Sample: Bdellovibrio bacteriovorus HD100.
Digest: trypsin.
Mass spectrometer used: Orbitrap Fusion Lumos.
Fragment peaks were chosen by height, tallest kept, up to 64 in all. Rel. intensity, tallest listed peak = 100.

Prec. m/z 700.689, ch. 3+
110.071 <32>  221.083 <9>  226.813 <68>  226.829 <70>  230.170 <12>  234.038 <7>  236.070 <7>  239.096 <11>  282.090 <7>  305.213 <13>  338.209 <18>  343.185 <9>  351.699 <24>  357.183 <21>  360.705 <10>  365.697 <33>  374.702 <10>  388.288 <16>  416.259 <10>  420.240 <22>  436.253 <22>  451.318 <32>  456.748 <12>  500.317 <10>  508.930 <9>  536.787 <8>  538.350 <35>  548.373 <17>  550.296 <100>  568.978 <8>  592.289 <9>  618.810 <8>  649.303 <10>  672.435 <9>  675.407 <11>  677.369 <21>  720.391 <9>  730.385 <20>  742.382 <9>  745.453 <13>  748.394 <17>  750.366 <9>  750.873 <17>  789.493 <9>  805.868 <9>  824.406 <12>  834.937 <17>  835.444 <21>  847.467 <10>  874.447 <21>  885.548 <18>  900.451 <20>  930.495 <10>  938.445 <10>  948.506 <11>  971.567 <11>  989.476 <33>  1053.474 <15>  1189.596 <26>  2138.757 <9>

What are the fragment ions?
- whole tag, 305.213
- y3, 416.259
- b1, 436.253
- b2, 550.296
- y5, 677.369
- b4-H2O, 730.385
- b4, 748.394
- y6, 824.406
- b5, 847.467
- y7-CH4SO, 874.447
- b6-H2O, 930.495
- y7, 938.445
- b6, 948.506
- y8-CH4SO, 989.476
- y8, 1053.474
- y10-CH4SO, 1189.596

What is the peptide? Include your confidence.
[TMTpro]-MNPTVTVDNM[Oxidation]NFIQR
Chance of being right: 99%